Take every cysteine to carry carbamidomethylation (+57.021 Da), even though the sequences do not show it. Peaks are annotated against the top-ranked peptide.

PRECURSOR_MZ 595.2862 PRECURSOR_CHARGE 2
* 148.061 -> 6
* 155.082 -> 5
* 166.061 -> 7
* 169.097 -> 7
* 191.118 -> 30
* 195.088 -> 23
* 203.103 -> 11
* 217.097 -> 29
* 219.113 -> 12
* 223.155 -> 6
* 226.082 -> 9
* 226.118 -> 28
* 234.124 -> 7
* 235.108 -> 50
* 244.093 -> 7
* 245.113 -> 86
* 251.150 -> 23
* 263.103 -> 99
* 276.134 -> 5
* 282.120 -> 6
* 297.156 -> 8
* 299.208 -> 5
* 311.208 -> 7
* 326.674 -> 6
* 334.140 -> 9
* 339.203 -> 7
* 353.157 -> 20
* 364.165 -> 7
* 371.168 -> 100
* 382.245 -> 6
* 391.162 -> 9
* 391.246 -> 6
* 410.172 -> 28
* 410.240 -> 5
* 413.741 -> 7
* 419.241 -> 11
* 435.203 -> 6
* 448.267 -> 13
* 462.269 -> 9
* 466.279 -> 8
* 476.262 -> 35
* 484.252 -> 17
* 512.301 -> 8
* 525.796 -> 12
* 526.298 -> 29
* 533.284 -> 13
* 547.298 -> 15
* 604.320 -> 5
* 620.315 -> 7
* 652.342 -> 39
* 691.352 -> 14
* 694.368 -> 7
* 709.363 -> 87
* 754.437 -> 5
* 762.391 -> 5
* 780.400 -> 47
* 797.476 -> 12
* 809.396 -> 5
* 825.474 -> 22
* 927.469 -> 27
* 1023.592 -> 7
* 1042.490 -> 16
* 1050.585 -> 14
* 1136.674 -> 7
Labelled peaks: 155.082 int(GP), 169.097 int(PA), 191.118 int(FA-CO), 195.088 int(HG), 219.113 int(FA), 223.155 int(IH-CO), 226.118 int(AGP), 235.108 a2, 251.150 int(IH), 263.103 b2, 276.134 int(FAG), 282.120 int(HGS), 297.156 int(AGPA), 326.674 y7^2, 334.140 int(DFA), 339.203 int(GPAI), 353.157 y4-H2O, 371.168 y4, 391.162 int(DFAG), 410.172 b3, 419.241 int(PAIH), 476.262 int(PAIHG), 484.252 y5, 652.342 y7, 691.352 y8-H2O, 709.363 y8, 762.391 y9-H2O, 780.400 y9, 927.469 y10, 1042.490 y11
Call: FDFAGPAIHGSA
Estimated probability: 99%
Close rivals: none
Modified residues: none | Theoretical neutral mass: 1188.5564 Da | Mass error: +1.2 ppm | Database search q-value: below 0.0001 | Protein: Non-selective voltage-gated ion channel VDAC2 (Vdac2, Q60930) | Position in protein: 143-154 | Taxon: Mus musculus | Observed mass: 1188.558 Da

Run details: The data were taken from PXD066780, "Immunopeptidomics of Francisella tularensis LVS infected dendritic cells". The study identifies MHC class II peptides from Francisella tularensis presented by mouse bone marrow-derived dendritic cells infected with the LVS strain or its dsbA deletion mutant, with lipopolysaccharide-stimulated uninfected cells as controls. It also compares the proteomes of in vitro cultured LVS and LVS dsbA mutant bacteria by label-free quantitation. Measurement was carried out with no protease digestion. The instrument was Q Exactive.